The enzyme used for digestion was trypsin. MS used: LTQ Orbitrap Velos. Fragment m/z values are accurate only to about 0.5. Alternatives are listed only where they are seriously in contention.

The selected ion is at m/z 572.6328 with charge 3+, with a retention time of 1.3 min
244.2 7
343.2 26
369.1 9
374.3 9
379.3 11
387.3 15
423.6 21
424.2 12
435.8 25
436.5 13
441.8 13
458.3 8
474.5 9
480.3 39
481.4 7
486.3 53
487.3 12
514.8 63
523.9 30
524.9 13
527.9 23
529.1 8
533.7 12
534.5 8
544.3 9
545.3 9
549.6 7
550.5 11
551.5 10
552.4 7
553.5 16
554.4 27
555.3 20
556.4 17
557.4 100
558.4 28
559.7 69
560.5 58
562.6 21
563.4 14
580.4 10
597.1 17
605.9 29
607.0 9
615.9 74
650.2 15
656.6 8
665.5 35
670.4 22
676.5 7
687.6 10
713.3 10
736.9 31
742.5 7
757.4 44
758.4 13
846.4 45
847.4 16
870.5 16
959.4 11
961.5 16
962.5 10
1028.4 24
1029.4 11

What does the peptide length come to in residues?
It contains 15 residues.

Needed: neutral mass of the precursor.
A neutral mass of 1714.877 Da follows from (m/z − 1.00728) × 3.

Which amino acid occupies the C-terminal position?
Lysine, written K.

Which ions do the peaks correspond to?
{"244.2": "y2", "379.3": "y7 2+", "435.8": "y8 2+", "480.3": "b8 2+", "486.3": "y4", "487.3": "y4 13C", "514.8": "b9-H2O 2+", "523.9": "b9 2+", "557.4": "y5", "558.4": "y5 13C", "580.4": "b10 2+", "615.9": "b11 2+", "670.4": "y6", "736.9": "b13 2+", "757.4": "y7", "758.4": "y7 13C", "846.4": "b7", "847.4": "b7 13C", "870.5": "y8", "959.4": "b8"}

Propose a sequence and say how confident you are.
M[Oxidation]EFPEPVISLAIEPK
How sure: very strong, 99%

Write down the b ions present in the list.
b7, b8, b9, b10, b11 and b13.